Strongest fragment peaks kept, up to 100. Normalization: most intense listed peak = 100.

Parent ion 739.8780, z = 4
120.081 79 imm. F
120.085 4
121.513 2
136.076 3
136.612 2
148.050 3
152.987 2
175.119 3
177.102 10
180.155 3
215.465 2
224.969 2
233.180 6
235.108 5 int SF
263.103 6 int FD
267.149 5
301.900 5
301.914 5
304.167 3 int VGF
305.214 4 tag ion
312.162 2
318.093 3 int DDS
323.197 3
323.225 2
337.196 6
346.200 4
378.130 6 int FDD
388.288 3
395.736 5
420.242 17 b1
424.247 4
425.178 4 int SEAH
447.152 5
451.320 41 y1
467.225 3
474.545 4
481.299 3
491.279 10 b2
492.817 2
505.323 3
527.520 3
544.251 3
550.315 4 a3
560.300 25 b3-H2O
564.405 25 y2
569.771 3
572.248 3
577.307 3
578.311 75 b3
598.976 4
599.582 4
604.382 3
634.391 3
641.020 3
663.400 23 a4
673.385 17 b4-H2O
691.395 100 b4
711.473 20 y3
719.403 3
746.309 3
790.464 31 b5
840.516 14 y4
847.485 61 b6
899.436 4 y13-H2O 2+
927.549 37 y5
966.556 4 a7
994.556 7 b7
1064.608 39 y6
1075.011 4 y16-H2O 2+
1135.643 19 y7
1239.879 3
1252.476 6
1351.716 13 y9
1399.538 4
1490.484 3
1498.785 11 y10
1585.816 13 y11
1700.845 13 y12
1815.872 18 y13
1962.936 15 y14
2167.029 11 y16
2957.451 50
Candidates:
  [TMTpro]-DASIVGFFDDSFSEAHSEFLK[TMTpro] - 0.99
PTMs: a TMTpro tag on the N-terminus and a TMTpro tag on K21; Elemental formula: C123[13C]14H200N26[15N]4O42; Mass error: +1.4 ppm; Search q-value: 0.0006

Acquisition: Sample details: organism: Homo sapiens; strain: H1299; material: cells. The sample was digested using trypsin. Tandem mass spectra were obtained on Q Exactive HF-X.